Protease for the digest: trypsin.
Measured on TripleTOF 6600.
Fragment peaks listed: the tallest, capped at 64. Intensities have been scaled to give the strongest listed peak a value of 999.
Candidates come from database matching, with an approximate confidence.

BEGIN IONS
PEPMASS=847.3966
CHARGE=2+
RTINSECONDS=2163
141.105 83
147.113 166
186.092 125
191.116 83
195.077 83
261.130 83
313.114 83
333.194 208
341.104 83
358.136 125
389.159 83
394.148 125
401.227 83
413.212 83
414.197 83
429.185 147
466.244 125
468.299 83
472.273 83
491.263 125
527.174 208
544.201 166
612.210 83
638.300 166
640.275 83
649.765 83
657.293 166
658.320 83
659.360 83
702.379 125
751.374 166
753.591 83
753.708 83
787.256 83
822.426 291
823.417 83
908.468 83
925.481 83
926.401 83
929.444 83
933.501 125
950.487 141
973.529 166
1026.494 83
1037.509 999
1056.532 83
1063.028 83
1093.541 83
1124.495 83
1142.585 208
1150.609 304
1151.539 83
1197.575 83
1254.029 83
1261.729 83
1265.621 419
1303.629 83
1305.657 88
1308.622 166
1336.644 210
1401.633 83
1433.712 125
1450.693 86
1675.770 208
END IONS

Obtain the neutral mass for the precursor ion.
1692.779 Da, obtained as 2 × (m/z − 1.00728).

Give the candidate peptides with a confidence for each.
- DGANADISQALM[Oxidation]SAWK [0.99]

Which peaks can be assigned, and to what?
147.113 is y1; 333.194 is y2; 491.263 is y4; 638.300 is y5; 751.374 is y6; 822.426 is y7; 950.487 is y8; 1037.509 is y9; 1150.609 is y10; 1265.621 is y11; 1336.644 is y12; 1450.693 is y13; 358.136 is b4; 544.201 is b6; 657.293 is b7; 341.104 is b4-NH3; 527.174 is b6-NH3; 926.401 is b10-NH3; 261.130 is internal LM[Oxidation]; 414.197 is internal NADI